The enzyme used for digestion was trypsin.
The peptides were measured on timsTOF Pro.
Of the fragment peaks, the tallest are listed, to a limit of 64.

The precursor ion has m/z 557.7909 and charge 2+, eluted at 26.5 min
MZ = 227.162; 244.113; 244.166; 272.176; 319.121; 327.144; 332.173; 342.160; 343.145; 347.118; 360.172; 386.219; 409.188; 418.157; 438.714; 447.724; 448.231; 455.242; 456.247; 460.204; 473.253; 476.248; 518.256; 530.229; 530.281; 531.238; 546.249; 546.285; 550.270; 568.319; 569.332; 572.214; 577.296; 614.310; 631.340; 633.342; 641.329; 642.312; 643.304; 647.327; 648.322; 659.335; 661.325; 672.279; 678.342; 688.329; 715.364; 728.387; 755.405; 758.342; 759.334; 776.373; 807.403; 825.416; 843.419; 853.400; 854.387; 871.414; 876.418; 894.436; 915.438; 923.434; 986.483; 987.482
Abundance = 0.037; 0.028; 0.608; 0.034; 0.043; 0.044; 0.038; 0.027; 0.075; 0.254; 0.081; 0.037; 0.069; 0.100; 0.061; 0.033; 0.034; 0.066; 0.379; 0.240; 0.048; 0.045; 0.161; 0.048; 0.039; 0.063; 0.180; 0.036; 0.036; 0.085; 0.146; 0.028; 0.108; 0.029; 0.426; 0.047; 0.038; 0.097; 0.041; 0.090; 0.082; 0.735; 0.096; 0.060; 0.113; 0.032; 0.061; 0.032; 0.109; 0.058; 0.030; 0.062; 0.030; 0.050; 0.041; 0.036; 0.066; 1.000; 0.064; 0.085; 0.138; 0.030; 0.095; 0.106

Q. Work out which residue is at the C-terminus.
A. Residue: lysine (K).

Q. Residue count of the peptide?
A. Residue count: 9.

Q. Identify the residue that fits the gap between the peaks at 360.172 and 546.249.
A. Observed 186.077, residue mass 186.079, matched to tryptophan (W).

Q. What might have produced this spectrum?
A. KAC(cam)WIPDPK (0.99)

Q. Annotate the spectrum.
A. 244.166 is y2 | 319.121 is internal C(cam)W-CO | 332.173 is a3 | 342.160 is b3-H2O | 343.145 is b3-NH3 | 347.118 is internal C(cam)W | 360.172 is b3 | 418.157 is internal AC(cam)W | 456.247 is y4 | 460.204 is internal C(cam)WI | 518.256 is a4 | 531.238 is internal AC(cam)WI | 546.249 is b4 | 569.332 is y5 | 631.340 is a5 | 641.329 is b5-H2O | 642.312 is b5-NH3 | 659.335 is b5 | 755.405 is y6 | 843.419 is a7 | 853.400 is b7-H2O | 854.387 is b7-NH3 | 871.414 is b7 | 915.438 is y7 | 986.483 is y8 | 987.482 is y8 isotope

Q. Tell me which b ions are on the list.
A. b3, b4, b5 and b7.

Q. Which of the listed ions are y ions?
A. y2, y4, y5, y6, y7 and y8.